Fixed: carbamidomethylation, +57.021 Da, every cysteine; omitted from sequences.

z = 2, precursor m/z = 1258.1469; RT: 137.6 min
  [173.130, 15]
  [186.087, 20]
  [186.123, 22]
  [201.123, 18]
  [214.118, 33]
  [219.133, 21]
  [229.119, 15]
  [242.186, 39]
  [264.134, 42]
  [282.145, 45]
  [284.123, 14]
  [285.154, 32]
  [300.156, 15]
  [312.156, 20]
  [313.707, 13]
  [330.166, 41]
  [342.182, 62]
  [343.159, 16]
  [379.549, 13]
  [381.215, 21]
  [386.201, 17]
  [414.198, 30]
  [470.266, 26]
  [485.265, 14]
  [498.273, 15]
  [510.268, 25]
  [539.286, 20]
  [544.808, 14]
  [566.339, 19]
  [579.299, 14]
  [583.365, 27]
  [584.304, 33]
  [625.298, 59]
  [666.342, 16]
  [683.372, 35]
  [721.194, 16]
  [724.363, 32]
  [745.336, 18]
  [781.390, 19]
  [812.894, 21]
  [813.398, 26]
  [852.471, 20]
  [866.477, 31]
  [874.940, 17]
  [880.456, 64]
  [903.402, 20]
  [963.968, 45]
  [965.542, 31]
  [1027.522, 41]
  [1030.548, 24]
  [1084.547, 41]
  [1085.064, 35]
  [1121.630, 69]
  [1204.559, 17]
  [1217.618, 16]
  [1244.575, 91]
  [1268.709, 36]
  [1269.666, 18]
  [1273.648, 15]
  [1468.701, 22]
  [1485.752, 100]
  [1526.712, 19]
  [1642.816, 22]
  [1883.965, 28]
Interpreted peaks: y2 = 219.133 | y10 = 1030.548 | b2 = 242.186 | b5 = 583.365 | b8 = 866.477 | b9 = 965.542 | b11 = 1121.630 | b12 = 1268.709 | b14 = 1485.752 | b18 = 1883.965 | b21(2+) = 1084.547 | y2-H2O = 201.123 | y3-H2O = 330.166 | b5-NH3 = 566.339 | internal PTT-H2O = 282.145 | internal PAD = 284.123 | internal VAN = 285.154 | internal PTT = 300.156 | internal PPF = 342.182 | internal NVE = 343.159 | internal TVAN = 386.201 | internal ANVE = 414.198 | internal PPFPA = 510.268 | internal PTTVAN = 584.304 | internal PPFPAD = 625.298
Candidate: LKPPFPADVGVFGCPTTVANVETV (strong, 90%)
PTMs: only the fixed ones
Error: -1.4 ppm
Bonds covered: 10 of 23
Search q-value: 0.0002
Taxon: Homo sapiens
Peptide ends: one end was not made by the enzyme

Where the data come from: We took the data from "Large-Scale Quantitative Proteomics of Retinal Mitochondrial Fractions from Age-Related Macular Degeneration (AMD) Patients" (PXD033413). The sample analysed here came from Homo sapiens. Digest: trypsin. The instrument was Orbitrap Fusion Lumos.